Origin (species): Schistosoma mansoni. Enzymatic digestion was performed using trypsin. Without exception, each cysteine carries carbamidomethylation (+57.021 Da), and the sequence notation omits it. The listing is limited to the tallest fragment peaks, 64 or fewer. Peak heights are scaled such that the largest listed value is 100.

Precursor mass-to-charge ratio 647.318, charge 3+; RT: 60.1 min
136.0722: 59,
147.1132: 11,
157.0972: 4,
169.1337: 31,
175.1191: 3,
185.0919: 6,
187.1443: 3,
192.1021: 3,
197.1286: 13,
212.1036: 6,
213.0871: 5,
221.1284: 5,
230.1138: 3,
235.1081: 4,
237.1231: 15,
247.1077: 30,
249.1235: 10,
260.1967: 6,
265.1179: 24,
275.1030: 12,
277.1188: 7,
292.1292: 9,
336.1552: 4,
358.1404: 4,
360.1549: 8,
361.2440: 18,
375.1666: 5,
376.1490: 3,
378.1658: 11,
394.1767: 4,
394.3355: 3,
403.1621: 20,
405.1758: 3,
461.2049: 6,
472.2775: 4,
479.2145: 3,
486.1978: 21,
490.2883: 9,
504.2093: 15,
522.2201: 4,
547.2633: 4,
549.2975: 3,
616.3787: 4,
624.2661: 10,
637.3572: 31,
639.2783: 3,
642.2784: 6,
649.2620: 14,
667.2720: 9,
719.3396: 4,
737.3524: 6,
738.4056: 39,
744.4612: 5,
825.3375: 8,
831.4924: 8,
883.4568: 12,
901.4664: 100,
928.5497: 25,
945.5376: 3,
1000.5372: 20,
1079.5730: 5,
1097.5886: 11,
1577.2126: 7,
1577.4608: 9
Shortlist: {"EYQTYASPVYTFETIK": "99%"}
Mods: none
Chemical formula: C91H130N18O29
Intensity explained: 65%
Order not fixed by the main ion series: E1-T4, Y5-S7
Peak identities:
- 901.47: y7
- 738.41: y6
- 169.13: internal-PV-CO
- 637.36: y5
- 265.12: a2
- 403.16: b3-H2O
- 1000.54: y8
- 361.24: y3
- 504.21: b4-H2O
- 197.13: internal-PV
- 883.46: y7-H2O
- 275.10: b2-H2O
- 147.11: y1
- 1097.59: y9
- 378.17: internal-TFE
- 249.12: internal-TF
- 667.27: b5-H2O
- 292.13: internal-YQ
- 490.29: y4
- 825.34: b7-H2O
- 360.15: internal-TFE-H2O
- 277.12: internal-FE
- 185.09: internal-SP
- 737.35: internal-PVYTFE
- 260.20: y2
- 212.10: internal-QT-H2O
- 221.13: internal-TF-CO
- 1079.57: y9-H2O
- 472.28: y4-H2O
- 235.11: internal-YA
- 522.22: b4
- 157.10: internal-SP-CO
- 336.16: internal-TYA
- 479.21: internal-TFET
- 549.30: y9^2
- 230.11: internal-QT